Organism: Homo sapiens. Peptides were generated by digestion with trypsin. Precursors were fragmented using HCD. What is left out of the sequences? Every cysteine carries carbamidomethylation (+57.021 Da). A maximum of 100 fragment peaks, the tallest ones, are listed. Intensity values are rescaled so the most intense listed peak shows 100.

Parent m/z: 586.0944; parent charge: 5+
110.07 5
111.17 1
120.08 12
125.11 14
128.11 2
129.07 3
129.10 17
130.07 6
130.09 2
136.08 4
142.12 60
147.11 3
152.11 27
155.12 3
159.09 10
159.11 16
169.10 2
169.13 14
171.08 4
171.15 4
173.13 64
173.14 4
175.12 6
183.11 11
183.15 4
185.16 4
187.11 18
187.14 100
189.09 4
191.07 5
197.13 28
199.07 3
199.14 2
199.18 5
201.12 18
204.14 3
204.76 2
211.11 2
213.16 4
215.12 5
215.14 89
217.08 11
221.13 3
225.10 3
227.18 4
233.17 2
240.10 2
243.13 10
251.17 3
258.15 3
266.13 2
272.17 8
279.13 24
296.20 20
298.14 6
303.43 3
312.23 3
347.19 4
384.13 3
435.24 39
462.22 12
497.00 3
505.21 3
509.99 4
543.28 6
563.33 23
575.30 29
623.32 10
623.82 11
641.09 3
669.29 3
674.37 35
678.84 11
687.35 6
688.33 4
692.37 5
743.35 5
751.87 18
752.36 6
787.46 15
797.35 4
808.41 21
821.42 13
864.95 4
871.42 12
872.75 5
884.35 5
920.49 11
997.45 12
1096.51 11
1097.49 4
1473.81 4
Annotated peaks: 175.12 (y1 +R) | 435.24 (y3 +PY) | 563.33 (y4 +K) | 692.37 (y5 +E) | 821.42 (y6 +E) | 920.49 (y7 +V) | 623.32 (y10++ +TSH) | 687.35 (y11++ +Q) | 751.87 (y12++ +E) | 808.41 (y13++ +L) | 864.95 (y14++ +L) | 871.42 (y21+++) | 215.14 (b2 +LT) | 678.84 (y11-NH3++) | 743.35 (y12-NH3++) | 197.13 (b2-H2O) | 296.20 (b3-H2O) | 187.14 (a2) | 159.11 (internal VS-CO) | 169.10 (internal VS-H2O) | 171.08 (internal TS-H2O) | 173.13 (internal TV-CO) | 183.11 (internal TV-H2O) | 187.11 (internal VS) | 189.09 (internal TS) | 199.07 (internal SE-H2O) | 199.18 (internal LL-CO) | 201.12 (internal TV) | 217.08 (internal SE) | 225.10 (internal SH) | 227.18 (internal LL) | 243.13 (internal LE) | 258.15 (internal EK) | 266.13 (internal HQ) | 110.07 (imm H) | 136.08 (imm Y) | 159.09 (imm W) | 623.82 (y10++ isotope)
Sequence: LTVSESEHQWLLEQTSHVEEKPYR picked at isotope +1 (prob. 0.90)
Modifications: none; Calculated monoisotopic mass: 2924.4305 Da; Bonds covered: 13 of 23; Species: Homo sapiens; Neutral mass: 2925.436 Da (M+1 peak); Stretches of unproven order: L1-T2, S4-W10, T15-H17, P22-Y23